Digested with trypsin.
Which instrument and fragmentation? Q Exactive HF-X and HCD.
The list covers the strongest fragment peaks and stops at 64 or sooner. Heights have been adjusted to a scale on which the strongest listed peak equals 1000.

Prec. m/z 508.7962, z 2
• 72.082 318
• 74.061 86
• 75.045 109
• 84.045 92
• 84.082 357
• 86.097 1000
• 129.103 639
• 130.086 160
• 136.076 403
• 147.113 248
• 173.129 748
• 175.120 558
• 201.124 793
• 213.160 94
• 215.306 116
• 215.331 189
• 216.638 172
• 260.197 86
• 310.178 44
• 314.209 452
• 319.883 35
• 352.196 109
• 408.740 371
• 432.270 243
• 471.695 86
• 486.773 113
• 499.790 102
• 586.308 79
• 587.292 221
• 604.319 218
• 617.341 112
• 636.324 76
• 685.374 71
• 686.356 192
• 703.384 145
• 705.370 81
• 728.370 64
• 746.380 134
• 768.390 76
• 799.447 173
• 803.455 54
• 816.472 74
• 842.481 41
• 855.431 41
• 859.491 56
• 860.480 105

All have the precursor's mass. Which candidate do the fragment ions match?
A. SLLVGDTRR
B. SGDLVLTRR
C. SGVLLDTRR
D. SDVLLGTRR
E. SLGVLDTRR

(A)

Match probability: 99%
Assignments: immonium V (72.082), immonium T (74.061), immonium L/I (86.097), a2 (173.129), y1 (175.120), b2 (201.124), int LV (213.160), b3 (314.209), y6++ (352.196), y7++ (408.740), y3 (432.270), precursor-H2O++ (499.790), y5-H2O (586.308), y5-NH3 (587.292), y5 (604.319), y6-H2O (685.374), y6-NH3 (686.356), y6 (703.384), y7-NH3 (799.447), y7 (816.472), b8 (842.481)